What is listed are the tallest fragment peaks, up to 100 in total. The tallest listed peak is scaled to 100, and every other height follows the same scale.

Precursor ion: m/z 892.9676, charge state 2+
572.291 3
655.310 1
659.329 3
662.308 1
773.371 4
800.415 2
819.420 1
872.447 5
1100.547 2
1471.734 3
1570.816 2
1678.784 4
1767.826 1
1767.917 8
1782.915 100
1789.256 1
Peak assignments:
y(7): 872.45
y(6): 773.37
y(4): 572.29
y(12): 1471.73
y(5): 659.33
y(13): 1570.82
b(7): 800.42
y(9): 1100.55
Peptide: LTVQDKDLVNSPNWR
Certainty: high, 99%
Modified residues: none
Mass error: -0.6 ppm
Bond coverage: 8 of 14
Measured neutral mass: 1783.921 Da

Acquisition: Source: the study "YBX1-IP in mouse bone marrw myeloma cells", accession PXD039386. The sample was obtained from Mus musculus. Recorded for this sample: material: bone marrow myeloma cells; treatment: immunoprecipitation with anti-YBX1 antibody; extract: YBX1 immunoprecipitate, in-gel trypsin digest. The sample was digested using trypsin. The measurements used Q Exactive HF as the mass spectrometer and CID for fragmentation.